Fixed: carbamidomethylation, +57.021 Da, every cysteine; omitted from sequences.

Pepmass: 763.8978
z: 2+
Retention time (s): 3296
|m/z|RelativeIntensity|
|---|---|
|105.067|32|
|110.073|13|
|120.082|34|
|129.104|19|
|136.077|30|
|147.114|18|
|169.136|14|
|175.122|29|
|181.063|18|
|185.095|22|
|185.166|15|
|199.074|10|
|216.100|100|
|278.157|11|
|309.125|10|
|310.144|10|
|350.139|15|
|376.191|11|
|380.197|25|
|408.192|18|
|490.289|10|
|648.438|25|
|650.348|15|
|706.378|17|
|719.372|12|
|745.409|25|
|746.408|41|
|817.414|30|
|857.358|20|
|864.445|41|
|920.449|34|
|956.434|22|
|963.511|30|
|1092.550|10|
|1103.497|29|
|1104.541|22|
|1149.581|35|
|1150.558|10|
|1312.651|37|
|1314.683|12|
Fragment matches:
110.073,H immonium
129.104,y1-H2O
136.077,Y immonium
147.114,y1
185.095,a2
310.144,b3
706.378,y12 2+
817.414,y6
1104.541,y9
1314.683,y11
Possible sequences: {"DPPLSSIPCLHYK": 0.75}
Measured neutral mass: 1525.781 Da

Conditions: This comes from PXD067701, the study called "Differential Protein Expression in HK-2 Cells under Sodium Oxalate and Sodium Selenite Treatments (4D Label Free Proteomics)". Organism of origin: Homo sapiens. Sample details: strain: HK-2; material: cells; treatment: sodium oxalate. The protein sample was treated with trypsin for digestion. The instrument in this experiment was Q Exactive; ions were fragmented by HCD.